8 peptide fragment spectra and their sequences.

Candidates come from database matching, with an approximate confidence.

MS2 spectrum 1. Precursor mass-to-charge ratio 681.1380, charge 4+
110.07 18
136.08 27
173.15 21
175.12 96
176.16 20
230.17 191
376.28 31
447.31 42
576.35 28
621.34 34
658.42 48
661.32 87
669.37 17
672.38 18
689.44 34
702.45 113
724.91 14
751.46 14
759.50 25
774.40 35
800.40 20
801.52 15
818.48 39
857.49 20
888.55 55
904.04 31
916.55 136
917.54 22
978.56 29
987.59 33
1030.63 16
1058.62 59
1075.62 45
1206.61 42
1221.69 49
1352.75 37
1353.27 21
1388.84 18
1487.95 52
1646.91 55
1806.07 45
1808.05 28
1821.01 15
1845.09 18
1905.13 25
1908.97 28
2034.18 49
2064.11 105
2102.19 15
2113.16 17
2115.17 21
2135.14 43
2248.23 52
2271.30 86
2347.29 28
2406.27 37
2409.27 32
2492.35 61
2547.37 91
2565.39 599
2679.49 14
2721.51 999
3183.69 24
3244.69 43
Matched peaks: y1 +R 175.12, y6 658.42, y12 1646.91, b5 1075.62, b9 1821.01, b11 +QD 2064.11, b12 +A 2135.14, b13 +L 2248.23, b14 +V 2347.29, prec 2721.51, intact tag 230.17
Hits:
#1 (tmt)-MLEK(tmt)DVC(cam)EK(tmt)QDALVSLR	high, 90%
Calculated mass: 2720.5173 Da; Mass error: +2.0 ppm; Protein match: Protein RUFY3 (RUFY3, Q7L099); Species: Homo sapiens

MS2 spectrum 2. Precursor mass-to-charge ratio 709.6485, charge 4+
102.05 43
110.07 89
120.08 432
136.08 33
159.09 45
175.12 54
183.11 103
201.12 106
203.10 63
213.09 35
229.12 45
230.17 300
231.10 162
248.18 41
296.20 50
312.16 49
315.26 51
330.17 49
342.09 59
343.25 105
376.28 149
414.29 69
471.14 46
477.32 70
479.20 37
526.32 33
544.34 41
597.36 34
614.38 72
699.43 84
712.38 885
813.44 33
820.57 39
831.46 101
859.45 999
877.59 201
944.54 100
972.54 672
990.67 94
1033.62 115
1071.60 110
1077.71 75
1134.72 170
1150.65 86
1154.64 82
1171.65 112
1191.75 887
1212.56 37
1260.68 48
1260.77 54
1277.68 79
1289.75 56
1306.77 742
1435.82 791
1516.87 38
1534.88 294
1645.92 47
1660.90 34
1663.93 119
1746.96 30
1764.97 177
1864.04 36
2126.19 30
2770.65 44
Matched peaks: y1 +R 175.12, y12 1764.97, b1 +(tmt)-L 343.25, b2 +A 414.29, b4 +RE 699.43, b7 +MQL 1071.60, y11-NH3 1660.90, y12-H2O 1746.96, b5-NH3 813.44, a1 315.26, E immonium 102.05, F immonium 120.08, W immonium 159.09, intact tag 230.17
Hits:
#1 (tmt)-LAREMQLSEVQIK(tmt)TWFQNR	high, 90%
Calculated mass: 2834.5631 Da; Mass error: +0.6 ppm; Protein match: Homeobox protein VENTX (VENTX, O95231); Species: Homo sapiens

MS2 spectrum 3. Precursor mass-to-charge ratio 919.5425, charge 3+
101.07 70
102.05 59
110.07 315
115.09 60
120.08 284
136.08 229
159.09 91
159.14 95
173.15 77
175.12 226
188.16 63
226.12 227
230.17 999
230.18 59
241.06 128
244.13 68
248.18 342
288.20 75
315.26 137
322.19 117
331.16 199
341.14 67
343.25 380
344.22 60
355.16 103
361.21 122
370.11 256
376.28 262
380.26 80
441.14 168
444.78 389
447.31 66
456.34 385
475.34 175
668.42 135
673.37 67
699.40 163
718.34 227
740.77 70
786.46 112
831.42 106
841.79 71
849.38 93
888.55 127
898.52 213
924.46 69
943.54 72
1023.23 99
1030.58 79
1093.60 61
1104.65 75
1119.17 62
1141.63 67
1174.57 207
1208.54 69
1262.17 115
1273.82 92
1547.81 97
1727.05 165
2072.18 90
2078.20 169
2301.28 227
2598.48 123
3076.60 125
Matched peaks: y1 +K(tmt) 376.28, y2 +V 475.34, y7 1273.82, y11 1727.05, y16 2301.28, b1 +(tmt)-I 343.25, b2 +L 456.34, b4 +PD 668.42, b6 +QF 943.54, b7 +S 1030.58, b16++ 1141.63, y14-NH3 2072.18, a1 315.26, internal PDQ 341.14, Q immonium 101.07, E immonium 102.05, F immonium 120.08, intact tag 230.17
Hits:
#1 (tmt)-ILPDQFSPLNEVLK(tmt)NDVK(tmt)	high, 90%
Calculated mass: 2755.6093 Da; Mass error: -1.3 ppm; Protein match: DmX-like protein 1 (DMXL1, Q9Y485); Species: Homo sapiens

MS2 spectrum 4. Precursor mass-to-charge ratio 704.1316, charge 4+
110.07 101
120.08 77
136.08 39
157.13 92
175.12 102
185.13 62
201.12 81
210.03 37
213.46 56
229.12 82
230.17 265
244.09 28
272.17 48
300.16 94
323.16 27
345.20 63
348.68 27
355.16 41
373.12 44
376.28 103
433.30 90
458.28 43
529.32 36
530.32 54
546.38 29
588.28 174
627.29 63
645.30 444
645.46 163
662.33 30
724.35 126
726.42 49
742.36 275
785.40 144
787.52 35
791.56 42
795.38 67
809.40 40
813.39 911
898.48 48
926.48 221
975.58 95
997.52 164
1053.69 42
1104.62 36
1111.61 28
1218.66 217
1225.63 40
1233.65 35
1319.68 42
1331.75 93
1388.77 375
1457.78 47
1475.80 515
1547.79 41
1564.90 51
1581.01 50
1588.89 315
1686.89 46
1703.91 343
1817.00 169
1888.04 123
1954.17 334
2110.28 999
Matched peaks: y1 +R 175.12, y3 +LK(tmt) 645.46, y6 +TND 975.58, y7 +E 1104.62, y8 +N 1218.66, y9 +I 1331.75, y10 +G 1388.77, y11 +S 1475.80, y12 +L 1588.89, y13 +D 1703.91, y14 +I 1817.00, y15 +A 1888.04, b4 588.28, b5 +G 645.30, b6 +P 742.36, b7 +A 813.39, b8 +I 926.48, b9 +A 997.52, b11 +ID 1225.63, y11-H2O 1457.78, y13-NH3 1686.89, b5-H2O 627.29, b6-H2O 724.35, b7-H2O 795.38, a7 785.40, a8 898.48, internal AI-CO 157.13, internal AI 185.13, internal LS 201.12, internal ID 229.12, internal NE 244.09, internal AID 300.16, intact tag 230.17
Hits:
#1 (tmt)-GGEDGPAIAIDLSGINETNDLK(tmt)R	very high, 99%
Calculated mass: 2812.4972 Da; Mass error: +0.0 ppm; Protein match: Plastin-1 (PLS1, Q14651); Species: Homo sapiens

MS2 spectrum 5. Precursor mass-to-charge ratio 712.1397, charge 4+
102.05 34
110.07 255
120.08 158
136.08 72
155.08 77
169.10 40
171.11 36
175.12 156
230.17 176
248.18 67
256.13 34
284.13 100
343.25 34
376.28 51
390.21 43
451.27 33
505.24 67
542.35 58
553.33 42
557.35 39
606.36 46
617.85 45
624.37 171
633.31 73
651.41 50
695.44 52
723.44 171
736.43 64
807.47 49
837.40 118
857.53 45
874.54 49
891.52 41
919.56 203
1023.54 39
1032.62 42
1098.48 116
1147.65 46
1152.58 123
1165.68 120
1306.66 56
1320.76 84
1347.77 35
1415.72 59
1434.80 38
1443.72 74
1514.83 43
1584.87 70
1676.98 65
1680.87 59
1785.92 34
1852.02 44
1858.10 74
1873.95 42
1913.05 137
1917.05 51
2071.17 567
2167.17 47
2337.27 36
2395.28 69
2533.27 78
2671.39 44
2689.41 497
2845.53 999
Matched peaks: y1 +R 175.12, y3 +LY 451.27, y7 1165.68, y13 1785.92, b4 874.54, b6 +WS 1147.65, b7++ +S 617.85, b8 +L 1347.77, b9 +S 1434.80, b11 +MD 1680.87, b13 +EK(tmt) 2167.17, b15 +VE 2395.28, prec 2845.53, E immonium 102.05, Y immonium 136.08, intact tag 230.17
Hits:
#1 (tmt)-EK(tmt)ASWSSLSMDEK(tmt)VELYR	high, 90%
Calculated mass: 2844.5300 Da; Mass error: -0.1 ppm; Protein match: Cytochrome c oxidase subunit 4 isoform 1, mitochondrial (COX4I1, P13073); Species: Homo sapiens

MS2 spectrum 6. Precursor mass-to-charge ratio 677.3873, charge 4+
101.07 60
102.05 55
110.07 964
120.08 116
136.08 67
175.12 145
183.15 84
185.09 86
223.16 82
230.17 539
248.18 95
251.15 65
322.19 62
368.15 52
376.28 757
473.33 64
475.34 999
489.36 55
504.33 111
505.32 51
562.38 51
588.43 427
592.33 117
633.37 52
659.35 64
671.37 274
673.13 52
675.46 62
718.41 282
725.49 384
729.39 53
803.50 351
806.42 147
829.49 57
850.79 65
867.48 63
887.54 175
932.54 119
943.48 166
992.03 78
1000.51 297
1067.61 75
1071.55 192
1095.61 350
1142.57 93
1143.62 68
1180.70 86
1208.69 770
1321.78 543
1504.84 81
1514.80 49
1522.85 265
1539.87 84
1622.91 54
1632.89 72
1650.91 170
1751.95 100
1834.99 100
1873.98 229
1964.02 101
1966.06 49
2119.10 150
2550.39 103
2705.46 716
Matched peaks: y1 +K(tmt) 376.28, y2 +V 475.34, y3 +I 588.43, y4 +H 725.49, b3 +(tmt)-TK(tmt)D 803.50, b4 +E 932.54, b5 +Y 1095.61, b6 +L 1208.69, b7 +I 1321.78, b8++ +N 718.41, b9 +S 1522.85, b10 +Q 1650.91, b11 +T 1751.95, b14 +TEH 2119.10, b9-H2O 1504.84, b10-H2O 1632.89, b11-H2O++ 867.48, b12-H2O 1834.99, b13-H2O 1964.02, a5 1067.61, a6 1180.70, a10 1622.91, prec-NH3++++ 673.13, internal HI-CO 223.16, internal HI 251.15, internal TEH 368.15, Q immonium 101.07, E immonium 102.05, H immonium 110.07, Y immonium 136.08, intact tag 230.17
Hits:
#1 (tmt)-TK(tmt)DEYLINSQTTEHIVK(tmt)	very high, 99%
Calculated mass: 2705.5208 Da; Mass error: -0.3 ppm; Protein match: Isoleucine--tRNA ligase, mitochondrial (IARS2, Q9NSE4); Species: Homo sapiens

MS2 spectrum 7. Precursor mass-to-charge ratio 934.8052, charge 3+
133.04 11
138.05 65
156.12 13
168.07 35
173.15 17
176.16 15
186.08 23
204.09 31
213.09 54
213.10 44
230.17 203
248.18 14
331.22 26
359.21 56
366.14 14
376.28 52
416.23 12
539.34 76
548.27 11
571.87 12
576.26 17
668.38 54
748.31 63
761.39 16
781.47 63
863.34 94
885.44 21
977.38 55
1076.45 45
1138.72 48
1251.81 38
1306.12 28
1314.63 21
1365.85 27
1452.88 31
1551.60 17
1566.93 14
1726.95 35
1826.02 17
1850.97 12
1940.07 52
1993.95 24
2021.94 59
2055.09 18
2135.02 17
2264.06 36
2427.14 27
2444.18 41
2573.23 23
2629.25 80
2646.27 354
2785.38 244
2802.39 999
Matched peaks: y1 +K(tmt) 376.28, y2 +Y 539.34, y3 +E 668.38, y4 +L 781.47, y5 +K(tmt) 1138.72, y6 +L 1251.81, y7 +N 1365.85, y8 +S 1452.88, y9 +N 1566.93, y10 +C(cam) 1726.95, y11 +V 1826.02, y12 +N 1940.07, y13 +D 2055.09, y17 2444.18, b1 +(tmt)-E 359.21, b2 +G 416.23, b3 +C(cam) 576.26, b5 +GD 748.31, b6 +D 863.34, b7 +N 977.38, b8 +V 1076.45, b12 1551.60, b14 +LK(tmt) 2021.94, b15 +L 2135.02, b16 +E 2264.06, b17 +Y 2427.14, a1 331.22, a3 548.27, a14 1993.95, prec 2802.39, C(cam) immonium 133.04, intact tag 230.17
Hits:
#1 (tmt)-EGC(cam)GDDNVC(cam)NSNLK(tmt)LEYK(tmt)	very high, 99%
Calculated mass: 2801.3933 Da; Mass error: +0.2 ppm; Protein match: Integrin alpha-6 (ITGA6, P23229); Species: Homo sapiens

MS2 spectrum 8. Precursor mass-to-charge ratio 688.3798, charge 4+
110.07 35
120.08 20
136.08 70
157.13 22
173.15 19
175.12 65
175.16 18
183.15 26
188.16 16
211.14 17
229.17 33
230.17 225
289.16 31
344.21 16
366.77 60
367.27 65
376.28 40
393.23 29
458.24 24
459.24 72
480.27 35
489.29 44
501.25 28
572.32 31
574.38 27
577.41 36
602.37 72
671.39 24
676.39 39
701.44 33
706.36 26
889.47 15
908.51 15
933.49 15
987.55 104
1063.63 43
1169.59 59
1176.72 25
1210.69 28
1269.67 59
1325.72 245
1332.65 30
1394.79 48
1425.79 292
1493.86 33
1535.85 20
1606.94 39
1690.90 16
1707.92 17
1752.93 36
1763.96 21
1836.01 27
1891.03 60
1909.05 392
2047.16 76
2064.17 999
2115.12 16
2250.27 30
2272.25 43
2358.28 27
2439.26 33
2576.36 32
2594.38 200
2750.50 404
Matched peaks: y1 +R 175.12, y3 +YY 501.25, y5 +K(tmt)E 987.55, y9 1425.79, y15 2358.28, b1 +(tmt)-Y 393.23, b2 +S 480.27, b4 +PE 706.36, b6 +FK(tmt) 1210.69, b7 +D 1325.72, b9 +PL 1535.85, b11 +ID 1763.96, b13 +K(tmt)E 2250.27, prec 2750.50, F immonium 120.08, Y immonium 136.08, intact tag 230.17
Hits:
#1 (tmt)-YSPEFK(tmt)DPLIDK(tmt)EYYR	very high, 99%
Calculated mass: 2749.4936 Da; Mass error: -1.3 ppm; Protein match: Small ribosomal subunit protein uS7m (MRPS7, Q9Y2R9); Species: Homo sapiens

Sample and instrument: Sampled organism(s): Homo sapiens. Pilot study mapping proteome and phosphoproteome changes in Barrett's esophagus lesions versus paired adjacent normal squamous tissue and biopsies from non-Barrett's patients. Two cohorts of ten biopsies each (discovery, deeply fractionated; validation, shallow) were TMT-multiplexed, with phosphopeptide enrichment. Proteins were digested with trypsin. Spectra were acquired on Q Exactive HF-X. Processing: isotope clusters collapsed and converted to charge 1; other peaks left as measured.